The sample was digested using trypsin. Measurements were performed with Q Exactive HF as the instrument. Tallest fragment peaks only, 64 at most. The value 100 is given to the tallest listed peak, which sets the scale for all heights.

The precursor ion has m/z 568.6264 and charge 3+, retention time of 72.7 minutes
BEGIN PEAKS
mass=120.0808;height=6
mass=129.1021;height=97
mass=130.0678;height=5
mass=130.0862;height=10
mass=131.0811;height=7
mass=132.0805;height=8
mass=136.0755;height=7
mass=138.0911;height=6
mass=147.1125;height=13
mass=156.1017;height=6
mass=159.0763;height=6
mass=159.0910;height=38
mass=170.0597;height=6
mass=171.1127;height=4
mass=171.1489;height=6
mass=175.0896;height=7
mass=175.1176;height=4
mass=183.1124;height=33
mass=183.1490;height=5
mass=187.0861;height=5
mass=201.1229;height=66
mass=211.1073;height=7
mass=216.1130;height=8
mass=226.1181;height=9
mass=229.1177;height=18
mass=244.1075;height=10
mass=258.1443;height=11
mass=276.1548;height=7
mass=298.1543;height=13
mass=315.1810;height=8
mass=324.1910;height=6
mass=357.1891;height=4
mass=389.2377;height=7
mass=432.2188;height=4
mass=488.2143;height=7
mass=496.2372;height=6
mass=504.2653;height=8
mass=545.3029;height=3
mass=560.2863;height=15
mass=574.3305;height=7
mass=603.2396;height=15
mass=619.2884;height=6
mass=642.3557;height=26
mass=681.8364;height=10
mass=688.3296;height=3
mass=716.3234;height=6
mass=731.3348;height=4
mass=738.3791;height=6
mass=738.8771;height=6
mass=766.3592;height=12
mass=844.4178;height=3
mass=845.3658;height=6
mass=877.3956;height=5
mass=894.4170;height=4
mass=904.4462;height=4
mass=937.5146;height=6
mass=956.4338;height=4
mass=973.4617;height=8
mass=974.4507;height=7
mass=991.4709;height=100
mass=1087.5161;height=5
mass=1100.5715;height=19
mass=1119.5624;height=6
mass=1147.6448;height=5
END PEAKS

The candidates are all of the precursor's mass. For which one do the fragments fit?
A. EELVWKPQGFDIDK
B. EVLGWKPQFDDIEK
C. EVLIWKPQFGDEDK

B, sequence EVLGWKPQFDDIEK. The b and y ions that match come to 1 for A, 14 for B and 4 for C.

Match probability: 0.99
What each peak is: 147.1125 (y1+); 276.1548 (y2+); 389.2377 (y3+); 504.2653 (y4+); 619.2884 (y5+); 766.3592 (y6+); 894.4170 (y7+); 991.4709 (y8+); 496.2372 (y8++); 1119.5624 (y9+); 560.2863 (y9++); 681.8364 (y11++); 738.3791 (y12++); 229.1177 (b2+); 129.1021 (y1-H2O+); 130.0862 (y1-NH3+); 258.1443 (y2-H2O+); 130.0678 (y2-NH3++); 877.3956 (y7-NH3+); 973.4617 (y8-H2O+); 974.4507 (y8-NH3+); 211.1073 (b2-H2O+); 324.1910 (b3-H2O+); 201.1229 (a2+); 171.1127 (internal LG); 216.1130 (internal GW-CO); 226.1181 (internal PQ); 244.1075 (internal GW); 315.1810 (internal WK); 357.1891 (internal LGW); 488.2143 (internal PQFD); 603.2396 (internal PQFDD); 716.3234 (internal PQFDDI); 120.0808 (immonium F); 159.0910 (immonium W); 738.8771 (y12++ isotope)